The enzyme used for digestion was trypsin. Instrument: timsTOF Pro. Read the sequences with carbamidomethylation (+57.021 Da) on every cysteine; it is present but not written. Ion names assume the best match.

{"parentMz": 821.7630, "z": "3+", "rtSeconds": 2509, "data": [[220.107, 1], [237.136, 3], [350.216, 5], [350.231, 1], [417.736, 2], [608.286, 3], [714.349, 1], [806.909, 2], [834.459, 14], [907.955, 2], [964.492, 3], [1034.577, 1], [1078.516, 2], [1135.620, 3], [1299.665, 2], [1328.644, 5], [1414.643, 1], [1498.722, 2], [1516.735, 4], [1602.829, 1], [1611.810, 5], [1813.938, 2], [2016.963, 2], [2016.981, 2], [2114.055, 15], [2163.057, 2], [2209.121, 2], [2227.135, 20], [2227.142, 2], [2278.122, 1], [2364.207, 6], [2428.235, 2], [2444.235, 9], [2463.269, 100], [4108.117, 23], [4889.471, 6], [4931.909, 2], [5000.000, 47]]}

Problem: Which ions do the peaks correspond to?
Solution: 237.14 b2 | 350.22 b3 | 417.74 y8++ | 608.29 b10++ | 806.91 b14-NH3++ | 834.46 y8 | 964.49 y18++ | 1034.58 y10 | 1078.52 b9 | 1135.62 y11 | 1328.64 b11 | 1498.72 b13-H2O | 1516.74 b13 | 1611.81 b14-H2O | 1813.94 y17 | 2114.06 y19 | 2209.12 y20-H2O | 2227.14 y20 | 2364.21 y21 | 2463.27 precursor

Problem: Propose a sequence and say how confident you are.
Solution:
#1 VHLWNNQGEHITSLPGHTGPIR [very high]

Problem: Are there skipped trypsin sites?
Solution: Count: 0.

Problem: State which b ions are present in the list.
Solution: b2, b3, b9, b10, b11 and b13.

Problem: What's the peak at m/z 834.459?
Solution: The m/z 834.459 peak is y8, meaning the last 8 residues (PGHTGPIR), charge 1+.